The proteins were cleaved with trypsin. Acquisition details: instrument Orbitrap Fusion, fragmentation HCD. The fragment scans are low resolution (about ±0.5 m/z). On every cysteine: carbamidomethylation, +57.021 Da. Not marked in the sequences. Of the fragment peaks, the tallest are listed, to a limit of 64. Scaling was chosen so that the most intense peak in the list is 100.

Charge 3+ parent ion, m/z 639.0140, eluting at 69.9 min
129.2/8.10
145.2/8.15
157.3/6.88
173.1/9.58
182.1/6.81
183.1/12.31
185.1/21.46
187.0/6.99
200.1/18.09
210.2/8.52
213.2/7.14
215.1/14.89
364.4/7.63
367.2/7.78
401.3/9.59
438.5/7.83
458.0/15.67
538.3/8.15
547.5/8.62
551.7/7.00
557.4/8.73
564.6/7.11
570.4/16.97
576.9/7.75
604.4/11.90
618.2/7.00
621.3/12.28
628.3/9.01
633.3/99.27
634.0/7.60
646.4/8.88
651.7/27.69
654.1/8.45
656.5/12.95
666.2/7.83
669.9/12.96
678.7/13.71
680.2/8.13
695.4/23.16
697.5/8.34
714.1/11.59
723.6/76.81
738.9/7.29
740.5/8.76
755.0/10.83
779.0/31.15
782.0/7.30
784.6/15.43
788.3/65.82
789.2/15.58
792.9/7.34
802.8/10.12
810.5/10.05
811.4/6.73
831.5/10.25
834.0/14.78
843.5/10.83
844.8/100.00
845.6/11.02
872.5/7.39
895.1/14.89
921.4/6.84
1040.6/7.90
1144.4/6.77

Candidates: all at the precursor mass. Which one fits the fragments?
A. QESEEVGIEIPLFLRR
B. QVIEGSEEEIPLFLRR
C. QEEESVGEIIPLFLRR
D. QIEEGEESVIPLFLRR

Choice B (QVIEGSEEEIPLFLRR). The number of matched b and y ions is 4 for A, 8 for B, 3 for C and 4 for D.

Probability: 99%
Annotation: 200.1 is a2; 210.2 is b2-H2O; 401.3 is y6++; 633.3 is parent-H2O+++; 651.7 is y10++; 654.1 is b12-H2O++; 695.4 is y11++; 723.6 is y12++; 779.0 is y13-H2O++; 788.3 is y13++; 792.9 is b14++; 844.8 is y14++; 872.5 is b8